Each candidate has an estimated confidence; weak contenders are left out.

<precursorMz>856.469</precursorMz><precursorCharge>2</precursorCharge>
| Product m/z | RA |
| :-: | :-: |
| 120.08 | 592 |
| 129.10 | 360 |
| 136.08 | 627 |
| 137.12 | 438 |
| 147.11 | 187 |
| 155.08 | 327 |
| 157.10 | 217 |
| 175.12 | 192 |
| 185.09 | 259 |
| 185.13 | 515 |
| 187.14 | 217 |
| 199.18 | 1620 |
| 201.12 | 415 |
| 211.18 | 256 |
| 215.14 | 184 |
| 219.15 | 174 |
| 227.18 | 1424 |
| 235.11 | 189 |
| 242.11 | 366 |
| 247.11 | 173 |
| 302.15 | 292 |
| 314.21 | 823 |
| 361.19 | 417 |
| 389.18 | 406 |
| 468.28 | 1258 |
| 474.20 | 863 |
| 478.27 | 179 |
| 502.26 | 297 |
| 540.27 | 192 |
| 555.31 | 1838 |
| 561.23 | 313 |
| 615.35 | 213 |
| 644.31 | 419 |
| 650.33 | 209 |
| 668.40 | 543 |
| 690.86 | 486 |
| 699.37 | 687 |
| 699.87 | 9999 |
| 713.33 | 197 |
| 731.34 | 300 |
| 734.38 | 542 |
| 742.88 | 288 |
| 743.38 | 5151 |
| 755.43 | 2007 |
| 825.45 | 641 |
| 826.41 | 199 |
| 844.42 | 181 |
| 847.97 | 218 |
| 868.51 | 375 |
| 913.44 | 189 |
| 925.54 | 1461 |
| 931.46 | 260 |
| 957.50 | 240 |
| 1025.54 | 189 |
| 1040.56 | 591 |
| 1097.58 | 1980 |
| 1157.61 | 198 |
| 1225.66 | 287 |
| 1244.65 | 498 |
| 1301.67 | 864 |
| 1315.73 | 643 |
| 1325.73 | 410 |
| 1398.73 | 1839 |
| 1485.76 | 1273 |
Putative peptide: IISPGFGDGLSISPSVR(+10)
ID confidence: 0.99
Formula: C70[13C]6H124N16[15N]4O24
Monoisotopic mass: 1710.9180 Da
Matched intensity: 81%
Cleavages seen: 13 of 16
Interpreted peaks: 120.08: imm(F) | 155.08: int(PG) | 157.10: int(SP-CO) | 185.09: int(SP) | 185.13: y1 | 199.18: a2 | 201.12: int(IS) | 227.18: b2 | 242.11: int(SPG) | 302.15: int(PGF) | 314.21: b3 | 389.18: int(SPGF) | 468.28: b5 | 474.20: int(PGFGD) | 555.31: y5 | 615.35: b6 | 668.40: y6 | 690.86: y14-H2O++ | 699.87: y14++ | 734.38: y15-H2O++ | 743.38: y15++ | 755.43: y7 | 826.41: b9-H2O | 844.42: b9 | 868.51: y8 | 925.54: y9 | 957.50: b10 | 1040.56: y10 | 1097.58: y11 | 1157.61: b12 | 1244.65: b13 | 1301.67: y13 | 1398.73: y14 | 1485.76: y15

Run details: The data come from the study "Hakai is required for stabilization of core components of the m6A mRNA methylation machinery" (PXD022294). The sample analysed here came from Drosophila melanogaster. Recorded for this sample: strain: S2R+; material: cells; silac mix: Hakai knockdown (heavy) vs lacZ control knockdown (light), forward. The digesting enzyme was trypsin. The peptide ions were fragmented by HCD; the mass spectrometer was Q Exactive Plus.